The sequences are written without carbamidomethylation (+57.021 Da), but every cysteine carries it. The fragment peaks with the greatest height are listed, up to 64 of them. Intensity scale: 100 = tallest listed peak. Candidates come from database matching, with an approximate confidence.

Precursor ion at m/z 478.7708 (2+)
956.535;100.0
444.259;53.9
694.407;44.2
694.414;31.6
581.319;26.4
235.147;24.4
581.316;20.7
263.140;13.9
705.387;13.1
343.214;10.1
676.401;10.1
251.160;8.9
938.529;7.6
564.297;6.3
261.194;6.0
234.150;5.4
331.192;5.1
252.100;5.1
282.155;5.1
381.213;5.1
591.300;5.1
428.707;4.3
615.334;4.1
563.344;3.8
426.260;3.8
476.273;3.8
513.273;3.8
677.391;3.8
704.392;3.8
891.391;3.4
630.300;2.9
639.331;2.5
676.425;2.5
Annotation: {"343.214": "y_3 +APR", "444.259": "y_4 +T", "581.316": "y_5 +H", "694.407": "y_6 +L", "263.140": "b_2 +YV", "513.273": "b_4 +LH", "564.297": "y_5-NH3", "282.155": "y_5-H2O(2+)", "676.401": "y_6-H2O", "235.147": "a_2", "956.535": "precursor"}
Likeliest peptide: YVLHTAPR
How sure: 0.99
Could also be: nothing close
Error: +3.2 ppm | Matched intensity: 65% | Bonds covered: 4 of 7 | Protein: Maternal DNA replication licensing factor mcm3 (mmcm3, P49739) | Protein positions: 357-364 | Protein's organism: Xenopus laevis | Measured neutral mass: 955.527 Da

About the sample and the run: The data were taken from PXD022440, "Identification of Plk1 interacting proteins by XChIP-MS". Organism of origin: Xenopus laevis. Conditions of this sample: material: chromatin immunoprecipitate from sperm nuclei replicated in egg extract; extract: formaldehyde cross-linked chromatin immunoprecipitation, in-gel tryptic digest. The digest was prepared with trypsin. The peptides were measured on TripleTOF 4600.